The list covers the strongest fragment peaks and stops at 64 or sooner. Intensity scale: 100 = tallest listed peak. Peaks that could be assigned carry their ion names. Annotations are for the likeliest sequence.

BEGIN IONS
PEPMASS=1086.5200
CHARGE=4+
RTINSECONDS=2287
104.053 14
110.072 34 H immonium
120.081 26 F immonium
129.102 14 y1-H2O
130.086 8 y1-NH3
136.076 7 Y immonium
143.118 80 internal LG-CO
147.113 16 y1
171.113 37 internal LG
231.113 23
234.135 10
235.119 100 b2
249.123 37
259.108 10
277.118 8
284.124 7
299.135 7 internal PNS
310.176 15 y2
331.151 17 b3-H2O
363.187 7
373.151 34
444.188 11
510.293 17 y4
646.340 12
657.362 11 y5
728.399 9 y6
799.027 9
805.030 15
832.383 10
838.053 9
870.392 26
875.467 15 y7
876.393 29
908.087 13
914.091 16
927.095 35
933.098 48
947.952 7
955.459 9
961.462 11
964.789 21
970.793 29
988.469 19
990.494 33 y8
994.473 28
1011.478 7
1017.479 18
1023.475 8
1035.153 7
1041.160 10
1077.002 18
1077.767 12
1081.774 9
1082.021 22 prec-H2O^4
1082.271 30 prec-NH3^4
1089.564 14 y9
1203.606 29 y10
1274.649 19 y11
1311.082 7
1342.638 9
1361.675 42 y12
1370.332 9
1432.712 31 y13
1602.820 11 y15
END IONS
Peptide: HPNSPLDEEN[Deamidated]LTQENQDRGTHVDLGLASANVDFAFSLYK
Confidence in the match: 0.30
Runners-up: HPNSPLDEENLTQEN[Deamidated]QDRGTHVDLGLASANVDFAFSLYK - 0.20; HPNSPLDEENLTQ[Deamidated]ENQDRGTHVDLGLASANVDFAFSLYK - 0.15; HPNSPLDEENLTQENQ[Deamidated]DRGTHVDLGLASANVDFAFSLYK - 0.15
Neutral mass: 4342.051 Da

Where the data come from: Organism: Homo sapiens. Sample conditions: material: blood plasma; clinical group: obesity; extract: undepleted plasma digest. The data were collected using HCD fragmentation.